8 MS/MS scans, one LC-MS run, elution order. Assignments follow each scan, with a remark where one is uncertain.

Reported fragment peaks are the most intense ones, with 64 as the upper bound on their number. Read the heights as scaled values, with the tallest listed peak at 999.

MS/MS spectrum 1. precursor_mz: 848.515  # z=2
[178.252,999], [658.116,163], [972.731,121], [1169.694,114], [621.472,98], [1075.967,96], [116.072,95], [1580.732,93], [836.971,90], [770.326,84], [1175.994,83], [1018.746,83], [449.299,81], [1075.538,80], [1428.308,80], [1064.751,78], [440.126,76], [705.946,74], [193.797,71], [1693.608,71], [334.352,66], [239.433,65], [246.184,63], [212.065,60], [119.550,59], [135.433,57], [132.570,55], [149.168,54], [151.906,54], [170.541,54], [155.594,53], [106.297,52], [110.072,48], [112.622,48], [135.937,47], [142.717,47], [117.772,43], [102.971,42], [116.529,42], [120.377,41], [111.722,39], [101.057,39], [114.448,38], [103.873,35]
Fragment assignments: no assignments
Best hit: no confident match

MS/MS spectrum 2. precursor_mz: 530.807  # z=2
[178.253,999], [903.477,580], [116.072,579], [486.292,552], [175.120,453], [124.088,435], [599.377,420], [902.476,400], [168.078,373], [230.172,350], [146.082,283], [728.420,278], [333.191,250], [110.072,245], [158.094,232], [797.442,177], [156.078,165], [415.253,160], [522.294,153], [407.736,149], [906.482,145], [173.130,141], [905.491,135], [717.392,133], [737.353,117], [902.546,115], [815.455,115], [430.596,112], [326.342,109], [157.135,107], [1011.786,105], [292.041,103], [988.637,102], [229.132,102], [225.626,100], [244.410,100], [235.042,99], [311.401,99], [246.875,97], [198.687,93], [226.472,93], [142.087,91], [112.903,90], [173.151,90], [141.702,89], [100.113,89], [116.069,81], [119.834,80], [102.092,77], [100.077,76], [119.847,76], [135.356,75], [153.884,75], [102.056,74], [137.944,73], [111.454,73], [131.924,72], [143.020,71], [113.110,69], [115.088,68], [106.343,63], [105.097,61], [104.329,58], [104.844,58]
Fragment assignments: y_1 +R 175.120, y_3 +SA 333.191, y_7 717.392, b_2 +[TMT6plex]-NA 415.253, b_3 +A 486.292, b_5 +EI 728.420, b_6 +S 815.455, y_1-17 158.094, y_2-17 229.132, b_6-18 797.442, precursor-17(2+) 522.294, E immonium 102.056, tag ion 230.172
Best hit: [TMT6plex]-NAAEISAR, likely, 70%; else something else, unlikely, 30%

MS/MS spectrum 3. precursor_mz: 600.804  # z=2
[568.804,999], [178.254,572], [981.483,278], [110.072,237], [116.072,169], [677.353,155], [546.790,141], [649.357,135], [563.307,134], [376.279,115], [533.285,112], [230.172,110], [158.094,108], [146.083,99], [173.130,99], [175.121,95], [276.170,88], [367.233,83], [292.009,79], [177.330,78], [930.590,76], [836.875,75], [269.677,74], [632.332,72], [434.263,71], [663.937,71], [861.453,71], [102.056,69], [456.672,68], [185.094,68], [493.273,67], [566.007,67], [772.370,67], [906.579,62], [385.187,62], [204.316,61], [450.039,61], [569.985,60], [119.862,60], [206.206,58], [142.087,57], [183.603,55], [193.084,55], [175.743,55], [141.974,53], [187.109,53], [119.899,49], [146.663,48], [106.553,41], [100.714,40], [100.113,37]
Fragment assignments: y_1 +R 175.121, y_2 +T 276.170, b_2 +[TMT6plex]-GF 434.263, b_3 +E 563.307, b_4 +N 677.353, y_1-17 158.094, a_4 649.357, precursor-64(2+) 568.804, E immonium 102.056, tag ion 230.172
Best hit: [TMT6plex]-GFENM[Oxidation]TTR, likely, 75%; else something else, unlikely, 25%

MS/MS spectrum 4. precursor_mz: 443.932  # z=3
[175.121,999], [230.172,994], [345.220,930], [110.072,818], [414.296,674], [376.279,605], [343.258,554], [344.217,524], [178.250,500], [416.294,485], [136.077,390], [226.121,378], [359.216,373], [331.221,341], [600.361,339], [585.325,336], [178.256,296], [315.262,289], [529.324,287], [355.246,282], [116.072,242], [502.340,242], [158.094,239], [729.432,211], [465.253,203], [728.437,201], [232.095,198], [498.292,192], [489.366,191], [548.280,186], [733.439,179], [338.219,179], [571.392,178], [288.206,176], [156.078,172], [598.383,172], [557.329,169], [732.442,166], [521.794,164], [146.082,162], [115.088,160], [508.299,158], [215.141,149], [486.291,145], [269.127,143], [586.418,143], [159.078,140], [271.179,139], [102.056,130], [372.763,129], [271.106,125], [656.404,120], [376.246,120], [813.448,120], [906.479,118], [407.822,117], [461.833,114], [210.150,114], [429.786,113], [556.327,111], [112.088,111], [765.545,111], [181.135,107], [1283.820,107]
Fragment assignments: y_1 +R 175.121, y_2 +L 288.206, y_4 +TL 502.340, y_6 +PE 728.437, y_8(2+) +RS 486.291, b_1 +[TMT6plex]-E 359.216, b_6(2+) 465.253, b_7(2+) +L 521.794, y_1-17 158.094, y_2-17 271.179, b_2-17 498.292, b_3-17 585.325, a_1 331.221, E immonium 102.056, R-17 immonium 112.088, tag ion 230.172
Best hit: [TMT6plex]-ERSPETLLR, probable, 90%

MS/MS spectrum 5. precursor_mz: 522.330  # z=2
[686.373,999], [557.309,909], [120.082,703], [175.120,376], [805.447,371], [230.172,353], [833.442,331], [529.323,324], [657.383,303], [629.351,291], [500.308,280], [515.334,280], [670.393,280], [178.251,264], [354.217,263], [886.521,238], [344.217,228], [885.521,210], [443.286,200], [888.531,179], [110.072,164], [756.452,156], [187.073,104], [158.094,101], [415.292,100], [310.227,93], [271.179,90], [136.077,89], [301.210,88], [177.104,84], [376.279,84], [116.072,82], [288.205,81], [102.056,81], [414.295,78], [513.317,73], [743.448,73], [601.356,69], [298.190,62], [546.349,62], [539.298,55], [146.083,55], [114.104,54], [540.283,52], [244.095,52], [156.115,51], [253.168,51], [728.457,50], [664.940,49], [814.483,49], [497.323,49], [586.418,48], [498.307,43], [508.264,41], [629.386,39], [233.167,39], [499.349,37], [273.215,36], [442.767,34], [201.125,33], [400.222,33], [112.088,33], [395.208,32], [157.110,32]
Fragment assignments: y_1 +R 175.120, y_2 +I 288.205, y_4 +QV 515.334, y_6 +LD 743.448, b_1 +[TMT6plex]-A 301.210, b_2 +L 414.295, b_3 +D 529.323, b_4 +Q 657.383, b_5 +V 756.452, y_1-18 157.110, y_1-17 158.094, y_2-17 271.179, y_4-18 497.323, y_4-17 498.307, a_1 273.215, a_4 629.386, a_5 728.457, R-17 immonium 112.088, tag ion 230.172
Best hit: [TMT6plex]-ALDQVIR, probable, 85%; else something else, unlikely, 15%

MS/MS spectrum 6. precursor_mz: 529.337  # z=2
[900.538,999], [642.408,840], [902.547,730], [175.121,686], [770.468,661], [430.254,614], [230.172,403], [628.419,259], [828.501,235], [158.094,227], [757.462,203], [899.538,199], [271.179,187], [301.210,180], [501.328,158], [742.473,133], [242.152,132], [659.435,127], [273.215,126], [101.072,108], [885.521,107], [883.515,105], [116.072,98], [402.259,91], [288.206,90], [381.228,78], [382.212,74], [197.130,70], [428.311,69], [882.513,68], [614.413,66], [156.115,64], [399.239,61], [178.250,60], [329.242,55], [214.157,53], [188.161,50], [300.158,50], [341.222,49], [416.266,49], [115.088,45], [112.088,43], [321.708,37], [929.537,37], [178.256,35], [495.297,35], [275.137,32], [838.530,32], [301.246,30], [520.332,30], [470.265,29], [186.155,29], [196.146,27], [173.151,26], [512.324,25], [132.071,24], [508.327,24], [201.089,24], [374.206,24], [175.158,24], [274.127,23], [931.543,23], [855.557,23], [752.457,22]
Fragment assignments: y_1 +R 175.121, y_2 +I 288.206, y_3 +Q 416.266, y_5 +VL 628.419, y_6 +E 757.462, b_1 +[TMT6plex]-A 301.210, b_2 +E 430.254, b_4 +VL 642.408, b_5 +Q 770.468, y_1-17 158.094, y_2-17 271.179, y_3-17 399.239, y_4-17 512.324, b_5-18 752.457, a_1 273.215, a_2 402.259, a_3 501.328, a_4 614.413, a_5 742.473, precursor-18(2+) 520.332, LQ-28 internal 214.157, LQ internal 242.152, VLQ internal 341.222, EVLQ internal 470.265, Q immonium 101.072, R-17 immonium 112.088, tag ion 230.172
Best hit: [TMT6plex]-AEVLQIR, possible, 55%; else something else, possible, 45%

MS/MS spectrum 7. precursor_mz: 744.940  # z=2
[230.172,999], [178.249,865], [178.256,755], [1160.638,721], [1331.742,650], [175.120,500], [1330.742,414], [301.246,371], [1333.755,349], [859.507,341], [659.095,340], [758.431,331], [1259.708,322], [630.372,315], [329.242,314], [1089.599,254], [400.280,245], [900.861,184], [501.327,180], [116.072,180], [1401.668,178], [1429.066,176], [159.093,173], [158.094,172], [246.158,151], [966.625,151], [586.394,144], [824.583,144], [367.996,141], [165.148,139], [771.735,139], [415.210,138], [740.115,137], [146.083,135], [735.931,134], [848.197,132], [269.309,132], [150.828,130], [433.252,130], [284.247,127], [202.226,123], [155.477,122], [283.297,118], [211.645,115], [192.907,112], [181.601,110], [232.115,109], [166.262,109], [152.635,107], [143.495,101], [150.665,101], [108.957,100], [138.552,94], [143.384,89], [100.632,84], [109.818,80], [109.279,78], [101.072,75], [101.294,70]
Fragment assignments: y_1 +R 175.120, y_2 +A 246.158, y_8 859.507, y_10 +TE 1089.599, y_11 +A 1160.638, b_1 +[TMT6plex]-V 329.242, b_2 +A 400.280, b_3 +T 501.327, b_4 +E 630.372, b_5 +Q 758.431, y_1-17 158.094, a_1 301.246, precursor-18(2+) 735.931, Q immonium 101.072, tag ion 230.172
Best hit: [TMT6plex]-VATEQLSSVVAR, probable, 90%

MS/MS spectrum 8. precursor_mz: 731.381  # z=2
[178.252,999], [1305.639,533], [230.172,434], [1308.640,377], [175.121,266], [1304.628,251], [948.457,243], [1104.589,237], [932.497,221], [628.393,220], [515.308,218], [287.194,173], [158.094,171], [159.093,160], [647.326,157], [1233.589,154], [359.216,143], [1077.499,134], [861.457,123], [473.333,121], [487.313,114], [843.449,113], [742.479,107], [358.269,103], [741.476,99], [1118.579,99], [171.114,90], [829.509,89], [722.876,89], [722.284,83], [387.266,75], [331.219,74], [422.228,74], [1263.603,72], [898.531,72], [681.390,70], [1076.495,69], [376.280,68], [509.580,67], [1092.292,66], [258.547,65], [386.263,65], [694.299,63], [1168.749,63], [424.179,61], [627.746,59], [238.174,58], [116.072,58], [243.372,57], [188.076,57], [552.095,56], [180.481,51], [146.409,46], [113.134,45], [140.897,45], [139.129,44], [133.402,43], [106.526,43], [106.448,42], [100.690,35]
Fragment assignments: no assignments
Best hit: none found

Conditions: Source organism: Desulfitobacterium hafniense DCB-2. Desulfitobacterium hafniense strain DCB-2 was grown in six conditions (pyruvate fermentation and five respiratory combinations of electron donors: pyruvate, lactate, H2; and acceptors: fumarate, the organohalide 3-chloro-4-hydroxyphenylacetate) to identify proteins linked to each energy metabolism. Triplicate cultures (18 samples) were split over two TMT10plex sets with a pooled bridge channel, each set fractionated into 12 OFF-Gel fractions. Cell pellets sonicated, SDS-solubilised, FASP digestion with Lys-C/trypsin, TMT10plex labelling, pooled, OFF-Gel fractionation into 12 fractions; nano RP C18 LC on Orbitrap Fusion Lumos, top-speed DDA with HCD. Sample conditions: strain: DCB-2; material: cells; extract: OFF-Gel peptide fraction; fraction: 08. Proteolysis was carried out with trypsin. Fragmentation: HCD; instrument: Orbitrap Fusion Lumos.